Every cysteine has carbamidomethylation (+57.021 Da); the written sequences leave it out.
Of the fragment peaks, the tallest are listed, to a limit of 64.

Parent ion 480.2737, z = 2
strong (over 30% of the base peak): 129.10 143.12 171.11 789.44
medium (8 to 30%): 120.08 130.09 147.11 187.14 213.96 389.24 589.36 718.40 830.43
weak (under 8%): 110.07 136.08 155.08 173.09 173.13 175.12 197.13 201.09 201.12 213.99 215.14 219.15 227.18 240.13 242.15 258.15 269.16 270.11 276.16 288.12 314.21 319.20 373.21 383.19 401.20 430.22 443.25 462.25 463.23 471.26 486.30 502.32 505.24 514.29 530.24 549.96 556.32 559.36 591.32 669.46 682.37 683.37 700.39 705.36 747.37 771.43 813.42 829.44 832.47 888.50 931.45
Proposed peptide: AVAESLLEK
Confidence in the match: 0.99
PTMs: none
Chemical formula: C42H74N10O15
Error: -0.7 ppm
Bond coverage: 8 of 8
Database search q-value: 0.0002
Taxon: Danio rerio
Neutral mass: 958.533 Da
Residues the ladder does not order: none
Peak annotations:
129.10 y1-H2O
130.09 y1-NH3
143.12 a2
147.11 y1
171.11 b2
173.09 int(AE-CO)
173.13 int(SL-CO)
201.09 int(AE)
201.12 int(SL)
242.15 b3
258.15 y2-H2O
270.11 int(AES-H2O)
276.16 y2
288.12 int(AES)
314.21 int(SLL)
389.24 y3
401.20 int(AESL)
502.32 y4
589.36 y5
700.39 y6-H2O
718.40 y6
771.43 y7-H2O
789.44 y7
888.50 y8

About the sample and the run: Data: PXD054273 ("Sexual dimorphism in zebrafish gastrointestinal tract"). In terms of species, the sample is from Danio rerio. Conditions of this sample: material: gastrointestinal tract. The proteins had been digested by trypsin. Data were collected with HCD fragmentation on Q Exactive HF.